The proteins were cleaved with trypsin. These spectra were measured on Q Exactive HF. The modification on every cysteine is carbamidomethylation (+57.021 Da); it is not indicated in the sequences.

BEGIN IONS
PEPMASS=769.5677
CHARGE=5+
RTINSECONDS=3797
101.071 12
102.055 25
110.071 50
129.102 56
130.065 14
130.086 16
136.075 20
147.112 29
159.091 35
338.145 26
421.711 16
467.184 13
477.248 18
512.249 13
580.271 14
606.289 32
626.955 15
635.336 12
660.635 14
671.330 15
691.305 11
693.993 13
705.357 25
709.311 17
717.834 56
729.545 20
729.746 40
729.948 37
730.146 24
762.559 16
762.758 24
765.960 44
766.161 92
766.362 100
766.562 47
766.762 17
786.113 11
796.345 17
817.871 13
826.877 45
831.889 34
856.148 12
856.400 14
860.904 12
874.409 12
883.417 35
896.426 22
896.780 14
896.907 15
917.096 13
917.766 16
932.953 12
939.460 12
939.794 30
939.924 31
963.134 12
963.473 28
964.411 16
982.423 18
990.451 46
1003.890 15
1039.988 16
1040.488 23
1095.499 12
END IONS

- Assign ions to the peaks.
  Q immonium = 101.071, a1 = 102.055, H immonium = 110.071, y1-H2O = 129.102, y1-NH3 = 130.086, Y immonium = 136.075, y1 = 147.112, W immonium = 159.091, b3 = 338.145, y7++ = 421.711, b4 = 467.184, y4 = 477.248, b5 = 580.271, y5 = 606.289, y16+++ = 626.955, y17+++ = 660.635, b6-H2O = 691.305, y6 = 705.357, b6 = 709.311, y12++ = 717.834, y31^5 = 729.545, y31^5 isotope = 729.746, y31^5 2nd isotope = 729.948, y31^5 3rd isotope = 730.146, precursor-H2O^5 = 765.960, precursor-NH3^5 = 766.161, precursor-NH3^5 isotope = 766.362, precursor-NH3^5 2nd isotope = 766.562, precursor-NH3^5 3rd isotope = 766.762, b7 = 796.345, b14-H2O++ = 817.871, b14++ = 826.877, y14++ = 831.889, b15-H2O++ = 874.409, b15++ = 883.417, y24+++ = 917.096, b16++ = 932.953, y16++ = 939.924, b8-H2O = 964.411, b8 = 982.423, y17++ = 990.451, y18++ = 1039.988, y18++ isotope = 1040.488, b9 = 1095.499

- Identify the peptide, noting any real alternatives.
  EAHELESWINDKEAIVTSEEVGKDYEHVEAMQK (confidence 99%)